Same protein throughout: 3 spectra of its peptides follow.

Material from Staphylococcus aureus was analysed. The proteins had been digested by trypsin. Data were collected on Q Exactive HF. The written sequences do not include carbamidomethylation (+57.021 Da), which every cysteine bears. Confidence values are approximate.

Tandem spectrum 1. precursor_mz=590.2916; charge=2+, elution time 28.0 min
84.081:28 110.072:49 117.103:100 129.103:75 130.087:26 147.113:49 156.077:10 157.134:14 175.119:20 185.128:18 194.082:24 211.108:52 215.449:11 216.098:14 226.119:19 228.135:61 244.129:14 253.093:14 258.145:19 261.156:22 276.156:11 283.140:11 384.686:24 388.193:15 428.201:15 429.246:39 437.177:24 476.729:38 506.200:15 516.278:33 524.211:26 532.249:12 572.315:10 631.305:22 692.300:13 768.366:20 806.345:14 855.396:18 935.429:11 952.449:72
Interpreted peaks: {"84.081": "immonium K-17", "110.072": "immonium H", "129.103": "y1-18", "130.087": "y1-17", "147.113": "y1", "211.108": "b2-17", "226.119": "internal-QP", "228.135": "b2", "244.129": "y2-17", "253.093": "internal-HD", "261.156": "y2", "283.140": "internal-PAN", "384.686": "y7(2+)", "428.201": "y8(2+)", "429.246": "y4", "437.177": "internal-PSHD", "476.729": "y9(2+)", "516.278": "y5", "524.211": "internal-PSHDS", "532.249": "b5-17", "631.305": "y6", "768.366": "y7", "855.396": "y8", "935.429": "y9-17", "952.449": "y9"}
Call: VQPSHDSPANK
Estimated probability: 0.99
Alternative assignments: none in contention

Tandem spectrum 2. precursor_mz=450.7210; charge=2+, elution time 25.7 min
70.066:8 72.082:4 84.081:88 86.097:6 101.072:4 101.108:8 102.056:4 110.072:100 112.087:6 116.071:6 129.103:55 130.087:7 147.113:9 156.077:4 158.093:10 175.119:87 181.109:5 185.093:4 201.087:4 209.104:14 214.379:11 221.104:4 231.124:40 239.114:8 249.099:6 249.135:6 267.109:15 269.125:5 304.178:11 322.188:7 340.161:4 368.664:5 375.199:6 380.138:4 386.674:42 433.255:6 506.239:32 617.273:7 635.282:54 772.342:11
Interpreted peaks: {"84.081": "immonium K-17", "101.108": "a1", "102.056": "immonium E", "110.072": "immonium H", "112.087": "immonium R-17", "158.093": "y1-17", "175.119": "y1", "201.087": "internal-AE", "239.114": "internal-HE-28", "249.099": "internal-HE-18", "249.135": "b2-17", "267.109": "internal-HE", "375.199": "y3", "386.674": "y6(2+)", "506.239": "y4", "617.273": "y5-18", "635.282": "y5", "772.342": "y6"}
Call: KHEMAER
Estimated probability: 0.99
Alternative assignments: none in contention

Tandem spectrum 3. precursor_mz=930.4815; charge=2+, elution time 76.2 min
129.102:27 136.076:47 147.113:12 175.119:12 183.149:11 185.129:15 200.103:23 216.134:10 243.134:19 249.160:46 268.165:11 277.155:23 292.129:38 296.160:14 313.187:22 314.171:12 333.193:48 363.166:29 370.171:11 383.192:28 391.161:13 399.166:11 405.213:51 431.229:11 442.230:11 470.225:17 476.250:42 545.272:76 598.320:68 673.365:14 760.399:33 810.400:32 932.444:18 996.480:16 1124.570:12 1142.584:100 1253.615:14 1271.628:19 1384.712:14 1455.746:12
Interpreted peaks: {"129.102": "y1-18", "136.076": "immonium Y", "147.113": "y1", "185.129": "internal-AL", "200.103": "internal-QA", "216.134": "internal-SK", "243.134": "internal-LE", "249.160": "a2", "268.165": "internal-PLG", "277.155": "b2", "292.129": "internal-YQ", "296.160": "internal-ALE-18", "313.187": "internal-QAL", "314.171": "internal-ALE", "333.193": "y2", "363.166": "internal-YQA", "383.192": "internal-PLGD", "399.166": "internal-PDW", "405.213": "b3", "442.230": "internal-QALE", "470.225": "internal-PLGDS", "476.250": "b4", "545.272": "y4", "598.320": "internal-PLGDSK", "673.365": "y5", "760.399": "y6", "932.444": "y8", "1124.570": "y10-18", "1142.584": "y10", "1253.615": "y11-18", "1271.628": "y11", "1384.712": "y12", "1455.746": "y13"}
Call: LYQALEPLGDSKPDWK
Estimated probability: 0.99
Alternative assignments: none in contention

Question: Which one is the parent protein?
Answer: Putative formate dehydrogenase SAV2309 (SAV2309, Q931G2).

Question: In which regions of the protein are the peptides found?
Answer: VQPSHDSPANK (285-295), KHEMAER (456-462), LYQALEPLGDSKPDWK (715-730).

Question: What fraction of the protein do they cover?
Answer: 3%, that is 34 of 984 residues.